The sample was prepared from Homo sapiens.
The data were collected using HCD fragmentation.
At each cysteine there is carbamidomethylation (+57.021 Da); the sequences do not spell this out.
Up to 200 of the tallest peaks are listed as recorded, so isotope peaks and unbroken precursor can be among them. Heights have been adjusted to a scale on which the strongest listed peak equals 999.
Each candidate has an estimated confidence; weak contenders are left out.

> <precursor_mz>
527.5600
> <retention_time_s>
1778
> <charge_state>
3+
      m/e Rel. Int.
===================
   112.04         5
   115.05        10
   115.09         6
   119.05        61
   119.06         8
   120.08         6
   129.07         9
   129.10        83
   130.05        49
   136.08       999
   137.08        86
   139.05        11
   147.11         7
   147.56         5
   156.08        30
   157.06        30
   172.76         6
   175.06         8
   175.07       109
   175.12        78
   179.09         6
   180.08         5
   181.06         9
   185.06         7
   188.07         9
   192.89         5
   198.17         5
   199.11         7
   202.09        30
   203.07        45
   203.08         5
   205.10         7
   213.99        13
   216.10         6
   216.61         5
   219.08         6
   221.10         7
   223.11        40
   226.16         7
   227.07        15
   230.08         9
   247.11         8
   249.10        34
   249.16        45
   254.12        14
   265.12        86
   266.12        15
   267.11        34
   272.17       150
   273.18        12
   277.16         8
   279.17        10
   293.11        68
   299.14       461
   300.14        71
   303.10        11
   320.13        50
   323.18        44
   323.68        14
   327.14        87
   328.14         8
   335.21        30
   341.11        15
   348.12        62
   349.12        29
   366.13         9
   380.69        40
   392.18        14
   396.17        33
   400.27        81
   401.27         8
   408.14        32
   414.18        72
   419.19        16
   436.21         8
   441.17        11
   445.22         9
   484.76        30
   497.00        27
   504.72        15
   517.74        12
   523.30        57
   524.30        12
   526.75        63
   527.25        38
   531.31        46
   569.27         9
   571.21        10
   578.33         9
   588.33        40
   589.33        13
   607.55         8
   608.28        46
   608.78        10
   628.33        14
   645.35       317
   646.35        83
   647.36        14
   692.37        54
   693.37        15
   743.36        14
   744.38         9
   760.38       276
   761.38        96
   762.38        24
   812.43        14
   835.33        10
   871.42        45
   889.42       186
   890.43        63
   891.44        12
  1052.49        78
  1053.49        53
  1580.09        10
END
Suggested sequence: DSYYYEDGGMKPR
Posterior probability: 0.90
Calculated mass: 1579.6613 Da
Explained intensity: 76%
Cleavages seen: 11 of 12
Source protein: Coiled-coil domain-containing protein 50 (CCDC50, Q8IVM0)
Organism: Homo sapiens
Measured neutral mass: 1579.658 Da
Order taken from the database: D1-S2
Fragment annotation: internal GG (115.05), immonium Y (136.08), immonium Y iso1 (137.08), a2 (175.07), y1 (175.12), b2-H2O (185.06), b2 (203.07), internal KP (226.16), internal DGG (230.08), internal YE-CO (265.12), internal YE-CO iso1 (266.12), y2 (272.17), y2 iso1 (273.18), internal YE (293.11), internal YY-CO (299.14), internal YY-CO iso1 (300.14), y6++ (323.18), y6++ iso1 (323.68), internal YY (327.14), internal YY iso1 (328.14), b3-H2O (348.12), b3-H2O iso1 (349.12), b3 (366.13), y7++ (380.69), y3 (400.27), y3 iso1 (401.27), internal YED (408.14), y8-H2O++ (436.21), y8++ (445.22), y9-H2O++ (517.74), y4 (531.31), internal YYED (571.21), y5 (588.33), y5 iso1 (589.33), y10++ (608.28), y10++ iso1 (608.78), y6-NH3 (628.33), y6 (645.35), y6 iso1 (646.35), y6 iso2 (647.36), y7-NH3 (743.36), y7 (760.38), y7 iso1 (761.38), y8-H2O (871.42), y8 (889.42), y8 iso1 (890.43), y8 iso2 (891.44), y9 (1052.49), y9 iso1 (1053.49)